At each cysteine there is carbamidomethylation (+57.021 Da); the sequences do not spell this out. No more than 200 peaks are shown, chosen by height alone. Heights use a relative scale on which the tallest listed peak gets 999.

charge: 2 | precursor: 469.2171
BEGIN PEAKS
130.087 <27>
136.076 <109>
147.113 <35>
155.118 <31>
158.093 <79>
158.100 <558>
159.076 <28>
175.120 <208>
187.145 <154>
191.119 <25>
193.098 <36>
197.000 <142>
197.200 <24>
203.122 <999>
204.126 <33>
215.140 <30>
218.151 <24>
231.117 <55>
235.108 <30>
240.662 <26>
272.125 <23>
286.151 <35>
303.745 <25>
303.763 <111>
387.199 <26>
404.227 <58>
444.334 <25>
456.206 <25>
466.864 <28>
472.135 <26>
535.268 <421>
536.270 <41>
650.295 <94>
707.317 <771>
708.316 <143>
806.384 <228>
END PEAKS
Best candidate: MVGDMTGAR - 99%
Modifications: none; Formula: C36H64N12O13S2; Theoretical neutral mass: 936.4157 Da; Error: +4.2 ppm; Share of listed intensity explained: 68%; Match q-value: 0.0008; Measured neutral mass: 936.420 Da; Order taken from the database: T6-A8
Annotation:
- a2+, 203.122
- y7+, 707.317
- y5+, 535.268
- y8+, 806.384
- y1+, 175.120
- y7+ isotope, 708.316
- y6+, 650.295
- y1-NH3+, 158.093
- y4+, 404.227
- b2+, 231.117
- y5+ isotope, 536.270
- y3-NH3+, 286.151
- a2+ isotope, 204.126
- int. TG, 159.076
- y4-NH3+, 387.199
- int. VGD, 272.125

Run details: The sample comes from Equus caballus. The peptides come from proteins digested with trypsin. Note that the instrument was Q Exactive HF.